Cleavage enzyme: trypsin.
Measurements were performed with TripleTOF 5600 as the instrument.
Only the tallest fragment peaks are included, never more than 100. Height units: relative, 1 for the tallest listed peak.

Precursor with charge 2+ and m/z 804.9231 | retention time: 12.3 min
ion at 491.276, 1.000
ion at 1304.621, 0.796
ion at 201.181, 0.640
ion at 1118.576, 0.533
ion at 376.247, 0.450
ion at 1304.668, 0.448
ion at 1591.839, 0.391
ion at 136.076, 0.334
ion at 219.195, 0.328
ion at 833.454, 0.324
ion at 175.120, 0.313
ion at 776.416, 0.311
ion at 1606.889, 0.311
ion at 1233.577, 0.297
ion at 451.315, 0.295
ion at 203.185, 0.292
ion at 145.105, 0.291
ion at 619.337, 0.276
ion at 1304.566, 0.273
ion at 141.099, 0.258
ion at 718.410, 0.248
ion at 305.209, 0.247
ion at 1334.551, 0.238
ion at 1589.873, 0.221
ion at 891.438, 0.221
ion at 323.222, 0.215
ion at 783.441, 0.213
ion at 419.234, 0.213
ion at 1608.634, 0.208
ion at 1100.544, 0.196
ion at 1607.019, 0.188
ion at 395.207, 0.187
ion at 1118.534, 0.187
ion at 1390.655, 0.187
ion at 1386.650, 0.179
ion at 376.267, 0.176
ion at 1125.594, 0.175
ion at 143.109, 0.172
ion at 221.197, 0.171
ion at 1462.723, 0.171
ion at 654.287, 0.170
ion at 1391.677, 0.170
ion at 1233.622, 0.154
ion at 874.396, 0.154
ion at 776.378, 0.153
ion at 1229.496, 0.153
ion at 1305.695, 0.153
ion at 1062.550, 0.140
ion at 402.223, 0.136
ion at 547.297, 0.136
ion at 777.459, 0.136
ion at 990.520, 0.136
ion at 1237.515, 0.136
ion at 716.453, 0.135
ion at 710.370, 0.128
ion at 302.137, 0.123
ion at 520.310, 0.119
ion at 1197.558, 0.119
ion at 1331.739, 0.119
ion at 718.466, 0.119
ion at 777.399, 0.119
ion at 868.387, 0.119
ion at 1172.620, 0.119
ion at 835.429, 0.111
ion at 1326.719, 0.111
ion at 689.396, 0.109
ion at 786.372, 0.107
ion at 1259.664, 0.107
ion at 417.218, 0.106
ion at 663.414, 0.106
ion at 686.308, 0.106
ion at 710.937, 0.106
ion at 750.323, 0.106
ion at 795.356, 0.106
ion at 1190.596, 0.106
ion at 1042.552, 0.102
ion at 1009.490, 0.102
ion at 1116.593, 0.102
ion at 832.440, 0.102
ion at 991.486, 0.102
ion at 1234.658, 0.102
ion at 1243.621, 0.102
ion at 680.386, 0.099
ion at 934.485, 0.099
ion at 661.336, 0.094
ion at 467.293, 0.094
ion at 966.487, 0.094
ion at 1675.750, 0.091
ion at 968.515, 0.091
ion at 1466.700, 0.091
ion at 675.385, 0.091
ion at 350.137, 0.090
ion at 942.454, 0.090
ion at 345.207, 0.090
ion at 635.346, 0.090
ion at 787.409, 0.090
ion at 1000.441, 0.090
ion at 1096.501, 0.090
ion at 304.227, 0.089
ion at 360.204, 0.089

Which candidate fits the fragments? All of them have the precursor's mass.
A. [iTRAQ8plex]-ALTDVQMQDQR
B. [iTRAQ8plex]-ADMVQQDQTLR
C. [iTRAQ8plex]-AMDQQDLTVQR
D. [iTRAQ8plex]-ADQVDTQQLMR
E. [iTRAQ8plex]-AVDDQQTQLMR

Answer D: [iTRAQ8plex]-ADQVDTQQLMR.

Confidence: 99%
Interpreted peaks: 175.120 y(1), 547.297 y(4), 776.416 y(6), 891.438 y(7), 990.520 y(8), 1118.576 y(9), 1233.577 y(10), 376.247 b(1), 491.276 b(2), 619.337 b(3), 718.410 b(4), 934.485 b(6), 1062.550 b(7), 1190.596 b(8), 402.223 y(3)-NH3, 874.396 y(7)-NH3, 1100.544 y(9)-H2O